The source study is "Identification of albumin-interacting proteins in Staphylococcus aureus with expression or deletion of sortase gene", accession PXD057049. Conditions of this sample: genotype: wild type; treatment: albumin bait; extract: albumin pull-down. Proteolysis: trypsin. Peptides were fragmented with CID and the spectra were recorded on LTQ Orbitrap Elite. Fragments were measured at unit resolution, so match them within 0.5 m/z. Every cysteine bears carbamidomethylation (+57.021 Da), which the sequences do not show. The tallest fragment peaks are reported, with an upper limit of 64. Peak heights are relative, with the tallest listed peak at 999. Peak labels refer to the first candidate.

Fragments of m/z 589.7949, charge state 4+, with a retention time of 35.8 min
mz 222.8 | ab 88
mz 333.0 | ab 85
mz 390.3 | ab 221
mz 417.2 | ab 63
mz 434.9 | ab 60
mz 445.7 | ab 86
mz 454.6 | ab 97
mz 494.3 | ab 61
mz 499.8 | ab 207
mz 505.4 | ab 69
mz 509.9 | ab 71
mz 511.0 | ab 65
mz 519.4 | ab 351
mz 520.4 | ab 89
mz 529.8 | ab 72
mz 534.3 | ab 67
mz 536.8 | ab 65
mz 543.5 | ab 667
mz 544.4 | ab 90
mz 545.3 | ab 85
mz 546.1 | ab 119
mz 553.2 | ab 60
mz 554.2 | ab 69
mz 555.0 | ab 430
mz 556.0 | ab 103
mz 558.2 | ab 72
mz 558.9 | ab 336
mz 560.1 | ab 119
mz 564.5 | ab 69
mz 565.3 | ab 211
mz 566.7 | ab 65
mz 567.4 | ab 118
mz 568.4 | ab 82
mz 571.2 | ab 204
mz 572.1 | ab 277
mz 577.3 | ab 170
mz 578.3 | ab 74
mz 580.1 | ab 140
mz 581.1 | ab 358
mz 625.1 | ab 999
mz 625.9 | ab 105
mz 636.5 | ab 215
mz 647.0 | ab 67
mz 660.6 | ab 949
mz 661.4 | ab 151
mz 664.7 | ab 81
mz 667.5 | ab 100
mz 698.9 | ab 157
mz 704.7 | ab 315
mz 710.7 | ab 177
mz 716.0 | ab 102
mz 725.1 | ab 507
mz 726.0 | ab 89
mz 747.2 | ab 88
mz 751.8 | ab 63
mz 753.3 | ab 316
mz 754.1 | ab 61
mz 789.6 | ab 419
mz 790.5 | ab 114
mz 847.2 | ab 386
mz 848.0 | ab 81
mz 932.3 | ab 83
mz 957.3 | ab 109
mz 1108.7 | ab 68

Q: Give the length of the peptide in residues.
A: Peptide length = 19 residues.

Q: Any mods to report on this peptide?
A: No modifications to list.

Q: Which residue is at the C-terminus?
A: Arginine, R.

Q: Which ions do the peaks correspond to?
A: 222.8 y3++ | 499.8 y7++ | 543.5 y8++ | 625.1 y9++ | 417.2 y9+++ | 660.6 y10++ | 725.1 y11++ | 789.6 y12++ | 847.2 y13++ | 565.3 y13+++ | 932.3 y15++ | 667.5 y16+++ | 710.7 y17+++ | 753.3 y18+++ | 494.3 b4 | 333.0 b6++ | 390.3 b7++ | 519.4 b9++ | 1108.7 b10 | 555.0 b10++ | 636.5 b11++ | 957.3 b16++ | 716.0 y11-H2O++

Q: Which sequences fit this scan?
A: VKEHGLDEEAYSYYLDLRR (prob. 99%)

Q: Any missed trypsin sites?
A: Missed after K2 and R18; count 2.

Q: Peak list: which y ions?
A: y3, y7, y8, y9, y10, y11, y12, y13, y15, y16, y17 and y18.

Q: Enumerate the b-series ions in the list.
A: b4, b6, b7, b9, b10, b11 and b16.

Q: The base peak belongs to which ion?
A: Ion y9++ is the peak at m/z 625.1: the last 9 residues (YSYYLDLRR), charge 2+.